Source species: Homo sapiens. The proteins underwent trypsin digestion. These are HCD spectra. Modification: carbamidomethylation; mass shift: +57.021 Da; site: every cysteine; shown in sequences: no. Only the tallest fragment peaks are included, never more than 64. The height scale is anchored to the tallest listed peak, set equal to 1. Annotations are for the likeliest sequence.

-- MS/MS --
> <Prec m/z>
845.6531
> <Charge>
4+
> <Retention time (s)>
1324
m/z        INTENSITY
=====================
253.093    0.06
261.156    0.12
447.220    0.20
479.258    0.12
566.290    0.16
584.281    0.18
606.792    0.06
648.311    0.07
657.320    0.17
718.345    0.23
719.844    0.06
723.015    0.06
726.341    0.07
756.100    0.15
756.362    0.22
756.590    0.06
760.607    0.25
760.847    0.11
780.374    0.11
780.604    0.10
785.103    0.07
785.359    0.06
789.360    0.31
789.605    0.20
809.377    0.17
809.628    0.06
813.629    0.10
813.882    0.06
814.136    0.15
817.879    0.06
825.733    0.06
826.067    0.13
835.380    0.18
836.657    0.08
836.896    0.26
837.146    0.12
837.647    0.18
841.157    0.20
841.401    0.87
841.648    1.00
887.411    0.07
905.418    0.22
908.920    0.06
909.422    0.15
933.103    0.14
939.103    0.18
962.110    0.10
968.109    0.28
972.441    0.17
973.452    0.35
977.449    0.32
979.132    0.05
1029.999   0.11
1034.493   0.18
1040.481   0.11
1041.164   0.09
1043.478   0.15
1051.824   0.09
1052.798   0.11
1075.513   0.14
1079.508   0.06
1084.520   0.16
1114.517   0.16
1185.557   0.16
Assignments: precursor-NH3++++ 13C = 841.648, precursor-NH3++++ = 841.401, y17++ = 977.449, y13++ = 718.345, b8+ = 905.418, y4+ = 447.220, precursor-H2O++++ = 841.157, y5+ = 584.281, y7+ = 835.380, y8+ = 972.441, b12++ = 657.320, y11+ = 1185.557, y19++ = 1084.520, b5+ = 566.290, y10+ = 1114.517, y9+ = 1043.478, b10+ = 1075.513, y22+++ 13C = 826.067, b4+ = 479.258, y2+ = 261.156, b28+++ = 1040.481, y28+++ = 1051.824, b12-H2O++ = 648.311, b8-H2O+ = 887.411, b11++ = 606.792, int DH = 253.093, y22+++ = 825.733, y16++ = 908.920
Suggested sequence: IIDHSHSDGLHTIHEHDLHAAAHNHHGENK
Chance of being right: 0.99
Competing matches: n/a
Modifications: none | Mass error: +2.8 ppm | Bond coverage: 18 of 29 | From protein: Zinc transporter ZIP10 (SLC39A10, Q9ULF5) | Residues: 604-633 | Organism: Homo sapiens | Residues the ladder does not order: D3-H4, H6-D8, G9-L10, E15-D17, L18-H19, N24-H25, G27-E28, N29-K30